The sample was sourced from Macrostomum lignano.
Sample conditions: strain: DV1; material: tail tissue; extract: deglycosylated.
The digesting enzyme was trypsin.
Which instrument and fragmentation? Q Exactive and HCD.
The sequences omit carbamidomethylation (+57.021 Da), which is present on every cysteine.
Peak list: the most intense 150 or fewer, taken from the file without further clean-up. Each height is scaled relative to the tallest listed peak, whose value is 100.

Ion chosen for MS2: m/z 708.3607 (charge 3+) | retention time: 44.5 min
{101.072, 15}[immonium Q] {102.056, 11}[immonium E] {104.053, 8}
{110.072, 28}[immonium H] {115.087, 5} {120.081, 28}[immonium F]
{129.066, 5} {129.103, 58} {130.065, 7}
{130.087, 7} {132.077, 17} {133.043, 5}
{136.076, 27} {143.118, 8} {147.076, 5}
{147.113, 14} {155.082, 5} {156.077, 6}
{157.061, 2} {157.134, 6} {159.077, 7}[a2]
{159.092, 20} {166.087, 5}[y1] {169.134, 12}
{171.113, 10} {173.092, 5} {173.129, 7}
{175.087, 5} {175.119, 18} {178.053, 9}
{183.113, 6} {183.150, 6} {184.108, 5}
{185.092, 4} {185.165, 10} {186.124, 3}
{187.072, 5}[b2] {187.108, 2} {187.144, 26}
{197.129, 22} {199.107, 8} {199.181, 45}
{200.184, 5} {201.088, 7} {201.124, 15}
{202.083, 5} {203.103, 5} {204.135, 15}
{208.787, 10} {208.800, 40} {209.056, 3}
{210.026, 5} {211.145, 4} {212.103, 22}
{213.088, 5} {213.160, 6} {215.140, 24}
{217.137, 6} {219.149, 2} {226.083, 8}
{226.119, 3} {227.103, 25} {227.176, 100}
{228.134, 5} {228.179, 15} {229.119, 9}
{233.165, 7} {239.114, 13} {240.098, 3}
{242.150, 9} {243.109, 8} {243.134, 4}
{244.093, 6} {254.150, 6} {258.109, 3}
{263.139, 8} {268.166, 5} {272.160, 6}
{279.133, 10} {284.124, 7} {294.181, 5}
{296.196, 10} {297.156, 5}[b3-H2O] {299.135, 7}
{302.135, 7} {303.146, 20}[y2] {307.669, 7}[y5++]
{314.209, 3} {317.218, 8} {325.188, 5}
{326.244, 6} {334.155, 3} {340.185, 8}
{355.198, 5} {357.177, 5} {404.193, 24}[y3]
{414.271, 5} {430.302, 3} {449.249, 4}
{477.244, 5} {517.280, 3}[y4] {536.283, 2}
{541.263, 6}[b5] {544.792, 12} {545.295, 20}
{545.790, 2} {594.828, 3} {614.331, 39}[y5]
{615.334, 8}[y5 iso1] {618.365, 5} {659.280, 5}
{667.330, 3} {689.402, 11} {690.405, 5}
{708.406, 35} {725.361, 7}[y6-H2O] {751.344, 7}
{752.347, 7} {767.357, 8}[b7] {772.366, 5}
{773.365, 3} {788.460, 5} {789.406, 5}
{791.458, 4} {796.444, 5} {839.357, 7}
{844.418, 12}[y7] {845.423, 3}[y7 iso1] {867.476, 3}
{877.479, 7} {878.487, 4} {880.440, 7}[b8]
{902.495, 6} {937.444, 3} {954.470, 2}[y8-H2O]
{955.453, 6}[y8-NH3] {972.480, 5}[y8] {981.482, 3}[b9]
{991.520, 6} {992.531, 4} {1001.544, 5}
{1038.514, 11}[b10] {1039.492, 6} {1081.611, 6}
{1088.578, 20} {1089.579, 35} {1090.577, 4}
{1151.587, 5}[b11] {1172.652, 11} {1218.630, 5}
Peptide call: GEKPEPELTGLQTEPITHF
Conf.: confident, 99%
Modified residues: none
Formula: C95H147N23O32
Calculated monoisotopic mass: 2122.0582 Da
Error: +1.0 ppm
Matched intensity: 19%
Bonds covered: 13 of 18
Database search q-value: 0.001
Protein's organism: Macrostomum lignano